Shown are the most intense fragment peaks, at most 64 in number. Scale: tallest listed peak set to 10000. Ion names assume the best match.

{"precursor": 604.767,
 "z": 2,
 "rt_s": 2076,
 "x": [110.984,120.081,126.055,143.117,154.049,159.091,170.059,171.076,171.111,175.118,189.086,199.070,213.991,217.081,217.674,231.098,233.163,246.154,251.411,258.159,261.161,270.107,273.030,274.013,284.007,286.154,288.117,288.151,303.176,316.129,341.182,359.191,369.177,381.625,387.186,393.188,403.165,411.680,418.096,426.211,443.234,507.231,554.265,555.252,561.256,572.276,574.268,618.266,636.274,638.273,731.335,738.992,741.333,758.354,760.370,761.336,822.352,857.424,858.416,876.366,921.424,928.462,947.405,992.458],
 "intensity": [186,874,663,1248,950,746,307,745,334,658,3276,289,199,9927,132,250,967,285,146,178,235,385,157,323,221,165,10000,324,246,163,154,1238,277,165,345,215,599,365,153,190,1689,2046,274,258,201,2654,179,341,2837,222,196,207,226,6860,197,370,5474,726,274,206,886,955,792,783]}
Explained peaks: 175.118 = y1 +R, 246.154 = y2 +A, 393.188 = y3 +M(ox), 507.231 = y4 +N, 636.274 = y5 +E, 822.352 = y6 +W, 411.680 = y6 2+, 921.424 = y7 +V, 992.458 = y8 +A, 561.256 = y9 2+ +E, 217.081 = b2 +SE, 288.117 = b3 +A, 387.186 = b4 +V, 443.234 = y4-CH4SO, 572.276 = y5-CH4SO, 618.266 = y5-H2O, 758.354 = y6-CH4SO, 403.165 = y6-NH3 2+, 857.424 = y7-CH4SO, 928.462 = y8-CH4SO, 199.070 = b2-H2O, 270.107 = b3-H2O, 369.177 = b4-H2O, 555.252 = b5-H2O, 189.086 = a2, 359.191 = a4, 143.117 = internal AV-CO, 171.111 = internal AV, 258.159 = internal VW-CO, 286.154 = internal VW, 316.129 = internal WE, 159.091 = imm W
Peptide: SEAVWENM(ox)AR
Chance of being right: 99%
Cleavages seen: 9 of 9
Protein: Intraflagellar transport protein 140 homolog (IFT140, Q96RY7)
Protein positions: 800-809
Taxon: Homo sapiens
Residues the ladder does not order: none

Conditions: The material is from Homo sapiens. Enzyme used for proteolysis: trypsin. Peptide fragmentation: HCD.